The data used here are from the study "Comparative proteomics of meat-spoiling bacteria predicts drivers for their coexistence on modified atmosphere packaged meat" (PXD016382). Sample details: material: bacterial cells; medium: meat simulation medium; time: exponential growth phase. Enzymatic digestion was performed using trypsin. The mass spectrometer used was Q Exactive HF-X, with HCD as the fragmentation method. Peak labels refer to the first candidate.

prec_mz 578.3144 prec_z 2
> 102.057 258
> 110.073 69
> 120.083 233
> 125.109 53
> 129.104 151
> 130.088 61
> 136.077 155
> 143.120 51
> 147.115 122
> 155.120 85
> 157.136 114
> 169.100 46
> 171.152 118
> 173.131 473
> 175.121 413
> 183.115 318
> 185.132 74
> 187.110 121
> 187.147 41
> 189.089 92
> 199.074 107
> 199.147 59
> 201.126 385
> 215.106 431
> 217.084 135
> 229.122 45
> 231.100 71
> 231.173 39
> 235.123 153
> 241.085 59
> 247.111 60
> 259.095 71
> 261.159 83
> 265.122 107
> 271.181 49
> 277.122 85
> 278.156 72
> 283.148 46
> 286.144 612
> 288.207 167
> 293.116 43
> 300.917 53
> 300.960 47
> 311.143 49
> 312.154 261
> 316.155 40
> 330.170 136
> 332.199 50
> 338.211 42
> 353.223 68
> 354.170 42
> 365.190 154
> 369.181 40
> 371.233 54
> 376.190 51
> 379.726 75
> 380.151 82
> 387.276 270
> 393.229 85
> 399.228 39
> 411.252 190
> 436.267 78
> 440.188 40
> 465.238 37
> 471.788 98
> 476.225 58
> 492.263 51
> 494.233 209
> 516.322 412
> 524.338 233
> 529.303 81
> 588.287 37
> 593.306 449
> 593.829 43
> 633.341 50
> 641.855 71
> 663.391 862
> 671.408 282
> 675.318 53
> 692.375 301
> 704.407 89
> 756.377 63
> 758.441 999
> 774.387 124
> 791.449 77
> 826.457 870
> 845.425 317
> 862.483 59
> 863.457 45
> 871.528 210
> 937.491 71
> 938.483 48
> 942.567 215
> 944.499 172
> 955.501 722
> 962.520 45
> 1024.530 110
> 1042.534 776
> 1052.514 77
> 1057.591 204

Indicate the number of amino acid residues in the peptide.
Number of residues: 9.

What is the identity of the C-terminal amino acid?
It is arginine (R).

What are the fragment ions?
- immonium E, 102.057
- immonium F, 120.083
- immonium Y, 136.077
- a2, 173.131
- y1, 175.121
- b2-H2O, 183.115
- int SE-CO, 189.089
- int SE-H2O, 199.074
- b2, 201.126
- int SE, 217.084
- int EV, 229.122
- int EY-CO, 265.122
- y2-NH3, 271.181
- int FE, 277.122
- int YF-CO, 283.148
- y2, 288.207
- int EY, 293.116
- int YF, 311.143
- b3, 330.170
- y5++, 332.199
- int FEV, 376.190
- int SEY, 380.151
- y3, 387.276
- int EYF, 440.188
- y4, 516.322
- y5, 663.391
- y6, 826.457
- y7-H2O, 937.491
- y7-NH3, 938.483
- y7, 955.501
- y8-H2O, 1024.530
- y8, 1042.534

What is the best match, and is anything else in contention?
LSEYFEVLR, near certain, 99%
Apparently also in the isolation window: VDALSFIVHR [z=2] - b2 215.106, b3 286.144, b4 399.228, y3 411.252, y4 524.338, y5 671.408, y6 758.441, y7 871.528, y8 942.567, y9 1057.591